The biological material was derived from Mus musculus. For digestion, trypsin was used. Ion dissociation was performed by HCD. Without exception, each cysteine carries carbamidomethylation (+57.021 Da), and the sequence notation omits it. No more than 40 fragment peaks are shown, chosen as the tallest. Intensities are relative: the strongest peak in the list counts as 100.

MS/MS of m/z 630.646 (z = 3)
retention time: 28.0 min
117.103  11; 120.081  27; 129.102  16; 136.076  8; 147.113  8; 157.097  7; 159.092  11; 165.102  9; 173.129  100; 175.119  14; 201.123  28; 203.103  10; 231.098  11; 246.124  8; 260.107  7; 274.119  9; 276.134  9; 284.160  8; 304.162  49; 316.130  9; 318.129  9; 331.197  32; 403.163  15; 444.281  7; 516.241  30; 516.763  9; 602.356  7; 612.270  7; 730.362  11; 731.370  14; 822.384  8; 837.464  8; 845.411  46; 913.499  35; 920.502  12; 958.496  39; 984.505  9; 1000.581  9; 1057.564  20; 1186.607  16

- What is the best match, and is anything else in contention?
  SLTESWEVINSKPDER
How sure: 0.99
Competing matches: n/a

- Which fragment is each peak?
  159.092 immonium W, 173.129 a2, 175.119 y1, 201.123 b2, 203.103 TE-CO internal, 231.098 TE internal, 246.124 SW-CO internal, 274.119 SW internal, 284.160 b3-H2O, 304.162 y2, 316.130 WE internal, 318.129 TES internal, 403.163 ESW internal, 516.241 y4, 730.362 y12(2+), 731.370 y6, 845.411 y7, 958.496 y8, 1057.564 y9, 1186.607 y10

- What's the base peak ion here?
  m/z 173.129 is assigned as a2, that is, the first 2 residues (SL), charge 1+, minus CO.

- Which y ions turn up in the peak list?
  y1, y2, y4, y6, y7, y8, y9, y10 and y12.